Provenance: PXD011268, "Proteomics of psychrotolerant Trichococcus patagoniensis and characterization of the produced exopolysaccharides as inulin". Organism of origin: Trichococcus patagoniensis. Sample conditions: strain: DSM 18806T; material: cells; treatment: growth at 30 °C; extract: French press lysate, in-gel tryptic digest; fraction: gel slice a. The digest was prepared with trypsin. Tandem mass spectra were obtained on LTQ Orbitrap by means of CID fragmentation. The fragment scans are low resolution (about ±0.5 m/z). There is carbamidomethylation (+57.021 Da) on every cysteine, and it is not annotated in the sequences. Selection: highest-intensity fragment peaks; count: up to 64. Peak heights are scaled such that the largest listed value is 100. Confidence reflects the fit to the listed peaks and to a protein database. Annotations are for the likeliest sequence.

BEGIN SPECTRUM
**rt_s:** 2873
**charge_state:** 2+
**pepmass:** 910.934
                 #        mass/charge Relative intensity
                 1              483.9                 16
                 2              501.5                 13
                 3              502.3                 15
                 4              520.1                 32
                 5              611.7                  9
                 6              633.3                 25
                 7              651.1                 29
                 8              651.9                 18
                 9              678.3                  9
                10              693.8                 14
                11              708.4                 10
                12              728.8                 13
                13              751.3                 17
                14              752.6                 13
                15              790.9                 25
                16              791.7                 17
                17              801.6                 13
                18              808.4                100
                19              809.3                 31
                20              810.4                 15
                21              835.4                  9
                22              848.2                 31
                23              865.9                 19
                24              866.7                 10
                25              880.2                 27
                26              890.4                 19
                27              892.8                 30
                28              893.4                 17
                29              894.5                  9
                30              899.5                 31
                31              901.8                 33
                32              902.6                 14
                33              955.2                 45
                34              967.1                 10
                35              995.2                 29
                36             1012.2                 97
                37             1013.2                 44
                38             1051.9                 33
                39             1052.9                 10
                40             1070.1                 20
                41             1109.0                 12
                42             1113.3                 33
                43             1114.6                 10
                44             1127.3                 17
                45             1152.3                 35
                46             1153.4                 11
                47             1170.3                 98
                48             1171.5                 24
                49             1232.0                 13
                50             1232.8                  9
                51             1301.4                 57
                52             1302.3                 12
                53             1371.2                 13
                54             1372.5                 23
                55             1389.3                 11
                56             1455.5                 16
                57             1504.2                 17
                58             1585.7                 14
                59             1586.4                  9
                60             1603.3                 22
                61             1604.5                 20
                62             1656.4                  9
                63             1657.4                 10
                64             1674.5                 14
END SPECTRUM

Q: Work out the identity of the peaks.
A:
y7	751.3
y9	955.2
y10	1012.2
y11	1113.3
y12	1170.3
y13	1301.4
y14	1372.5
b5	520.1
b6	651.1
b11	1070.1
b12	1127.3
b14	1389.3
b17	1674.5
b9-H2O	848.2
b17-H2O	1656.4
b10-H2O or y10-NH3	995.2
precursor-H2O^2	901.8
y13 iso1	1302.3
b17-H2O iso1	1657.4

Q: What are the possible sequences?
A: SLFTAMGTGFGGDFDVAK (prob. 99%)

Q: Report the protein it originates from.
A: DNA gyrase subunit B (gyrB, A0A2T5IIJ3), residues 480 to 497.

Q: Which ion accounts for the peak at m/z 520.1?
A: The annotation at m/z 520.1 is b5, which stands for the first 5 residues (SLFTA), charge 1+.